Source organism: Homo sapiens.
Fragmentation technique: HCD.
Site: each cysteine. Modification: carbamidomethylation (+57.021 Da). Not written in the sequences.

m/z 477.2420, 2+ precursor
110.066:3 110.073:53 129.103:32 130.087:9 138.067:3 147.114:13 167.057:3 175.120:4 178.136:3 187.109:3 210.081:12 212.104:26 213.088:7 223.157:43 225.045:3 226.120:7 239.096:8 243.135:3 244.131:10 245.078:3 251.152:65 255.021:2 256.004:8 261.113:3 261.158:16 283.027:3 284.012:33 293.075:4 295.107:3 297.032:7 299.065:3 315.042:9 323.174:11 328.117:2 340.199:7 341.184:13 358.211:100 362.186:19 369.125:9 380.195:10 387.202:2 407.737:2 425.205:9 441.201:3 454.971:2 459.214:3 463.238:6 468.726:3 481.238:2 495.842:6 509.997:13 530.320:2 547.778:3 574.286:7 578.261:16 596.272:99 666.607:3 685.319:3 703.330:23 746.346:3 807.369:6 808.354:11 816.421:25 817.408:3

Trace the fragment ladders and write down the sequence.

A precursor at m/z 477.2420 with charge 2+ means a neutral mass of 952.469 Da.

y ions: C-terminus first, starting mass water plus a proton (19.018):
y1 147.114: +128.096 = K
y2 261.158: +114.044 = N
y3 358.211: +97.053 = P
y5 574.286: +216.075 = possibly D + T, or E + S (order not shown)
y6 703.330: +129.044 = E
y7 816.421: +113.091 = L/I
Last y -> MH+ (whole peptide): 137.06 = H

Here is the b series, read from the N-terminus and starting from a proton (1.007):
b2 251.152: +250.145 = possibly H + L/I (order not shown)
b3 380.195: +129.043 = E
b5 596.272: +216.077 = possibly D + T, or E + S (order not shown)
b7 807.369: +211.097 = possibly N + P (order not shown)
Last b ion to MH+ minus water: 128.10 = K

These steps get as far as HLE<gap 216.077>PNK, leaving the gaps open. Leu and Ile weigh the same, so both are written L.

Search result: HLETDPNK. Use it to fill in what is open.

Gap 216.077 -> TD (216.075)
Total: 952.461 Da calculated, 952.469 Da from the precursor.

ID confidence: 99%
Peak assignments: y1+ at 147.114, y2+ at 261.158, y3+ at 358.211, y5+ at 574.286, y6+ at 703.330, y7+ at 816.421, b2+ at 251.152, b3+ at 380.195, b5+ at 596.272, b7+ at 807.369, y1-H2O+ at 129.103, y1-NH3+ at 130.087, y2-NH3+ at 244.131, y3-H2O+ at 340.199, y3-NH3+ at 341.184, y6-H2O+ at 685.319, b3-H2O+ at 362.186, b4-H2O+ at 463.238, b5-H2O+ at 578.261, a2+ at 223.157, prec-NH3++ at 468.726, int. PN at 212.104, int. DP at 213.088, int. LE at 243.135, int. LETD at 459.214, Imm-H at 110.073